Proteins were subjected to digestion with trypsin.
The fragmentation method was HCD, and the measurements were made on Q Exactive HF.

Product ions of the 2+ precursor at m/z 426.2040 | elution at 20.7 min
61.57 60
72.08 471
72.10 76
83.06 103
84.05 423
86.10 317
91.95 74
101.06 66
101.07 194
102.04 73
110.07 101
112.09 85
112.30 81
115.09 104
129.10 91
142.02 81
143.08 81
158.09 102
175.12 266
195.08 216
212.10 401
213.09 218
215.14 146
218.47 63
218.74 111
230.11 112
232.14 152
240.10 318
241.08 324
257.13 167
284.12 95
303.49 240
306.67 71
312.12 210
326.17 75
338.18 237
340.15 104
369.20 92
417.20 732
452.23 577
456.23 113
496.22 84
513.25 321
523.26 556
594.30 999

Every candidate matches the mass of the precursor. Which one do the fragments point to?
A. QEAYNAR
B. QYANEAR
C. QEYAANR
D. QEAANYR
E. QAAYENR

Candidate D: QEAANYR. b and y ions with a match: 3 for A, 1 for B, 2 for C, 5 for D and 1 for E.

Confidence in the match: firm, 99%
Annotation:
mz,ion
175.12,y1
338.18,y2
452.23,y3
523.26,y4
594.30,y5
158.09,y1-NH3
240.10,b2-H2O
241.08,b2-NH3
312.12,b3-NH3
496.22,b5-H2O
101.07,a1
230.11,a2
417.20,prec-H2O^2+
115.09,internal AA-CO
143.08,internal AA
84.05,immonium E-H2O
112.09,immonium R-NH3